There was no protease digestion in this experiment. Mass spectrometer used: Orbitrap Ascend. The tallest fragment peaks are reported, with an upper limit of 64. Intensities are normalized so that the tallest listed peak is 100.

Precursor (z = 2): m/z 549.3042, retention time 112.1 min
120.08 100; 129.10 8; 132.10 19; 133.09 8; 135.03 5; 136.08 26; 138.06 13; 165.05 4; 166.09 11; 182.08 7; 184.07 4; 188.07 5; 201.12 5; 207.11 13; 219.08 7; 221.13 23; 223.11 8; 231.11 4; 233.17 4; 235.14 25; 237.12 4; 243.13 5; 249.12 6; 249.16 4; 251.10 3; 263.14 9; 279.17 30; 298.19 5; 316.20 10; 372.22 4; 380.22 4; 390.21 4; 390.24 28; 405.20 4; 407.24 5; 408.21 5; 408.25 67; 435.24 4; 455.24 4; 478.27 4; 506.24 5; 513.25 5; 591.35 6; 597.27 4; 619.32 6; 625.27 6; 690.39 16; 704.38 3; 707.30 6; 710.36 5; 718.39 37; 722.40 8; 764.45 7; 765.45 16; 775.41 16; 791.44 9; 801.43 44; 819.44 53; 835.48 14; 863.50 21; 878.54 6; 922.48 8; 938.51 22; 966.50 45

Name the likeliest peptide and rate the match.
SFDRLVTFL 99%

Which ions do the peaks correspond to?
120.08,F immonium
132.10,y1
201.12,internal-VT
207.11,a2
221.13,internal-TF-CO
231.11,internal-TF-H2O
249.12,internal-TF
279.17,y2
380.22,y3
506.24,b4
619.32,b5
690.39,a6
718.39,b6
791.44,a7
801.43,b7-H2O
819.44,b7
863.50,y7
938.51,a8
966.50,b8

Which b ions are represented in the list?
b4, b5, b6, b7 and b8.

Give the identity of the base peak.
The peak at m/z 120.08 is assigned to F immonium, which represents the immonium ion of phenylalanine.